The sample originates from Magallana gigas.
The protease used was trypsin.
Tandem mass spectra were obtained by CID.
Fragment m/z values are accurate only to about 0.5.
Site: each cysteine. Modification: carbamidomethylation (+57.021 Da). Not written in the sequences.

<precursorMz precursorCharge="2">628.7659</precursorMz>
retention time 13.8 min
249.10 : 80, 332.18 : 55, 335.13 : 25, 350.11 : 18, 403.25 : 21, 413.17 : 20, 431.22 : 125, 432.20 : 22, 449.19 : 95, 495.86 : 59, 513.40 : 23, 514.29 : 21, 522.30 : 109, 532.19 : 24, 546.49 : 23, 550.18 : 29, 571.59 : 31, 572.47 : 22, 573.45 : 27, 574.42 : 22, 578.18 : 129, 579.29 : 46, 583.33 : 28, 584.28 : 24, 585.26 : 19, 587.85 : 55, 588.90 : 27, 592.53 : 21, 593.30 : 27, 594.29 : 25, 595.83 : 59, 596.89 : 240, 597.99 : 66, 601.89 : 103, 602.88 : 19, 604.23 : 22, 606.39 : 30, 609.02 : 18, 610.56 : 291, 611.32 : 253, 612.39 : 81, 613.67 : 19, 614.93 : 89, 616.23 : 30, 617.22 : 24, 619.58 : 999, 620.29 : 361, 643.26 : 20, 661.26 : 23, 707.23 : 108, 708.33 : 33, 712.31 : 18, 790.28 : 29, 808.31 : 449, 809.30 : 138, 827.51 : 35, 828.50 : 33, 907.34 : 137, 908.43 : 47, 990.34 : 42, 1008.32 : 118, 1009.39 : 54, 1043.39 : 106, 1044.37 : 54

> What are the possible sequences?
{"M(ox)TTVTEENCR": "99%"}

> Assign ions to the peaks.
b2	249.10
b3-H2O	332.18
y2	335.13
b3	350.11
b4-H2O	431.22
y3 or b4	449.19
b5-H2O	532.19
b5	550.18
y4	578.18
y4 iso1	579.29
p-H2O^2	619.58
b6-H2O	661.26
y5	707.23
y5 iso1	708.33
y6	808.31
y6 iso1	809.30
y7	907.34
y7 iso1	908.43
y8-H2O	990.34
y8	1008.32
y8 iso1	1009.39

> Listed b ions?
b2, b3 and b5.

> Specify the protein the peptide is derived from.
GPR158/179 extracellular domain-containing protein (CGI_10027607, K1QLY8), residues 42 to 51; the same sequence is also encoded elsewhere (other genes: 2).

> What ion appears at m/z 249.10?
Ion: b2. m/z: 249.10. Corresponds to the first 2 residues (MT), charge 1+.

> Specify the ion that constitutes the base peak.
Ion p-H2O^2 is the peak at m/z 619.58: the whole peptide after loss of water.